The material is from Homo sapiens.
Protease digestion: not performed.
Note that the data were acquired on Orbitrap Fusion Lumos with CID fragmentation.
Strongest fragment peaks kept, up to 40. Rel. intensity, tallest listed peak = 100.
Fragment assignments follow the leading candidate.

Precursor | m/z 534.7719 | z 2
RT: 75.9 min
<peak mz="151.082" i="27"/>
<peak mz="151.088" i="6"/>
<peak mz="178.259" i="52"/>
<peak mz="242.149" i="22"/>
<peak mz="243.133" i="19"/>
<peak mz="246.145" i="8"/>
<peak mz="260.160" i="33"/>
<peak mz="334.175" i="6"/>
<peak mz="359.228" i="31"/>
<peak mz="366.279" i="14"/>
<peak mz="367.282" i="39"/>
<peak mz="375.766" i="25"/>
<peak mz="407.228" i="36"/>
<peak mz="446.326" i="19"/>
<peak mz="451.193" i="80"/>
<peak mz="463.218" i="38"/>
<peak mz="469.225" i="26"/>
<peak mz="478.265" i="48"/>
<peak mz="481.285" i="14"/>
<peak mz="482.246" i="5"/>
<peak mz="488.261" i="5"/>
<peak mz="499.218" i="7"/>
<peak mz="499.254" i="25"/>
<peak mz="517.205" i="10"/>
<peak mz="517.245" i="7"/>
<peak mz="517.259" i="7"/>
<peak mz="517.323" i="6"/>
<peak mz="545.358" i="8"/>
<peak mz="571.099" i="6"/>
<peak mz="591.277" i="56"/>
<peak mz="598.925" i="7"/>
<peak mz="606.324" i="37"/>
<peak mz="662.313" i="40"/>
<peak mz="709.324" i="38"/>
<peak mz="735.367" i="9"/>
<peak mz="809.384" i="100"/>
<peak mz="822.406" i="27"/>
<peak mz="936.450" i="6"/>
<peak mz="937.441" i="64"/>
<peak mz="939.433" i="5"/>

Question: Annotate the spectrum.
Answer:
* 260.160 = y2
* 407.228 = y3
* 478.265 = y4
* 606.324 = y5
* 735.367 = y6
* 334.175 = b3
* 463.218 = b4
* 591.277 = b5
* 662.313 = b6
* 809.384 = b7
* 937.441 = b8
* 242.149 = y2-18
* 243.133 = y2-17

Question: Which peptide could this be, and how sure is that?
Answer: GLYEQAFQL
Match confidence: 99%
Lower-ranked matches: none

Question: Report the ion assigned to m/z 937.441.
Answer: It is b8 at m/z 937.441: the first 8 residues (GLYEQAFQ), charge 1+.